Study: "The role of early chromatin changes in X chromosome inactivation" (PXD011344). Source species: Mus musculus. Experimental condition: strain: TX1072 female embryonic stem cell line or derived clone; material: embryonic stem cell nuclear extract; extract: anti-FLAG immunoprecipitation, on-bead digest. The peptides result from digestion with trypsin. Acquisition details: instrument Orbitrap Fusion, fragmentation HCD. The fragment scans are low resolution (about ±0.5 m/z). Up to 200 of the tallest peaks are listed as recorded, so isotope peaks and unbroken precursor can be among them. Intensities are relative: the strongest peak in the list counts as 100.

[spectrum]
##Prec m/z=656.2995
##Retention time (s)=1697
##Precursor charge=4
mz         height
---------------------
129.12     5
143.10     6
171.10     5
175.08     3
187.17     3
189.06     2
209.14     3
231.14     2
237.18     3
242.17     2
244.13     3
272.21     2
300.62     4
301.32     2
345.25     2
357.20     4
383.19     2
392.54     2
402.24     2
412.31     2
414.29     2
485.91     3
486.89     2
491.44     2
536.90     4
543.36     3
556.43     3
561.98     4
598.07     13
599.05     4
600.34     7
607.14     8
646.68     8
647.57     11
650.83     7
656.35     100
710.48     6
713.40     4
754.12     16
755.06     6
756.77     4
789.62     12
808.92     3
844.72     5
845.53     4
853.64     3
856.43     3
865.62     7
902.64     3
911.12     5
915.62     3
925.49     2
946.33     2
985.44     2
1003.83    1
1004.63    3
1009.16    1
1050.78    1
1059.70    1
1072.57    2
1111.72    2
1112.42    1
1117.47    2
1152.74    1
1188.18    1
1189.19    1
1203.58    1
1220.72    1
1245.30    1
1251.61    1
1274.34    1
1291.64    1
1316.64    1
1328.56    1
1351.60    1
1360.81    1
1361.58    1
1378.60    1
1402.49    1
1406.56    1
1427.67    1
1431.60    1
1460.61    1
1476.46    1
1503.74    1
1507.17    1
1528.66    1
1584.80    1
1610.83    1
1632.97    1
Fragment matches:
925.49 y8
1072.57 y9
536.90 y9^2+
754.12 y13^2+
789.62 y14^2+
853.64 y15^2+
911.12 y16^2+
946.33 y17^2+
1003.83 y18^2+
1111.72 y20^2+
171.10 b2
272.21 b3
129.12 y1-18
1274.34 y23-18^2+
383.19 b4-18
713.40 b7-18
1112.42 b21-18^2+
143.10 a2
244.13 a3
Interpretation: GLTESQDADQASESMFTSERAPHK (prob. 99%)
PTMs: none | Calculated mass: 2621.1664 Da | Error: +1.0 ppm | Intensity explained: 22% | Cleavages seen: 11 of 23 | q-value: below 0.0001 | Neutral mass: 2621.169 Da | Order not shown by the fragments: G1-L2, S5-Q6, S12-M15, T17-K24